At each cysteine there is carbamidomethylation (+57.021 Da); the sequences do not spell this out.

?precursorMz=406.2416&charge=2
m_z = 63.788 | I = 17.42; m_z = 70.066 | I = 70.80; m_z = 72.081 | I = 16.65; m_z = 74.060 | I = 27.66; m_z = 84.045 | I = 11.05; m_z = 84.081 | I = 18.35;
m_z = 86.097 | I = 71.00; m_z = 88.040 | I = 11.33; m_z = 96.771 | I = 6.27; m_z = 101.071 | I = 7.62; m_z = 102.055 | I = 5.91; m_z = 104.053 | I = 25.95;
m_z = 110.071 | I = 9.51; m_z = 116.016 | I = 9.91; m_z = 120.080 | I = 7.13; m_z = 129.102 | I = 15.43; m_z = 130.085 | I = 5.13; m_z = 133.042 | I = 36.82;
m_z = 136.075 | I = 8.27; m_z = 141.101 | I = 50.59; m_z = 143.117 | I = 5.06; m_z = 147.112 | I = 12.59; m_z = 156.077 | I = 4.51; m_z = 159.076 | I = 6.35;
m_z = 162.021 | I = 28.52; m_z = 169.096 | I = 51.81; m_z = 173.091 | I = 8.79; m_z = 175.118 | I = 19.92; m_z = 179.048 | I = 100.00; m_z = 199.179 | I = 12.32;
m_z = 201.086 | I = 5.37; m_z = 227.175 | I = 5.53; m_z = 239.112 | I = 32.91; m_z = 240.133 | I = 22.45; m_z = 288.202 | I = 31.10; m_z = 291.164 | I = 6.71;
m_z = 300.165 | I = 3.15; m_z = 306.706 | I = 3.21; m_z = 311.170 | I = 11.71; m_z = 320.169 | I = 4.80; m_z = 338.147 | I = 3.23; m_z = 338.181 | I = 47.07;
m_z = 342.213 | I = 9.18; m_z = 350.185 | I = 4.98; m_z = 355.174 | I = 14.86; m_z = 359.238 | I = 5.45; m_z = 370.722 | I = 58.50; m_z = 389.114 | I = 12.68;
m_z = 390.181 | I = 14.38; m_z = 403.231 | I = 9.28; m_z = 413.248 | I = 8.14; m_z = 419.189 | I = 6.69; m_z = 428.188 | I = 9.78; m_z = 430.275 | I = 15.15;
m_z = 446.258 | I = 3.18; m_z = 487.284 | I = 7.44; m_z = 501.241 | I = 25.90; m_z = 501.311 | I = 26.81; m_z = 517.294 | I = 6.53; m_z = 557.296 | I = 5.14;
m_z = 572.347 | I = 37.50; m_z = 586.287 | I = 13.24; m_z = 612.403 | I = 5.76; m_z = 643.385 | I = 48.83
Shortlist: {"PAAAAALAR": "almost certain"}
Mods: none | Calculated monoisotopic mass: 810.4712 Da | Precursor mass error: -3.1 ppm | Share of listed intensity explained: 37% | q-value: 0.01 | Stretches of unproven order: P1-A2, L7-A8
What each peak is:
- 70.07: Imm-P
- 86.10: Imm-L/I
- 141.10: a(2)+
- 169.10: b(2)+
- 175.12: y(1)+
- 240.13: b(3)+
- 311.17: b(4)+
- 342.21: y(3)-NH3+
- 359.24: y(3)+
- 413.25: y(4)-NH3+
- 430.28: y(4)+
- 501.31: y(5)+
- 572.35: y(6)+
- 643.39: y(7)+

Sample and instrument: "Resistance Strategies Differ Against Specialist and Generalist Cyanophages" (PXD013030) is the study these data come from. The sample: organism: Synechococcus; treatment: cyanophage infection. The protein sample was treated with trypsin for digestion. Recorded with HCD fragmentation (instrument: Q Exactive).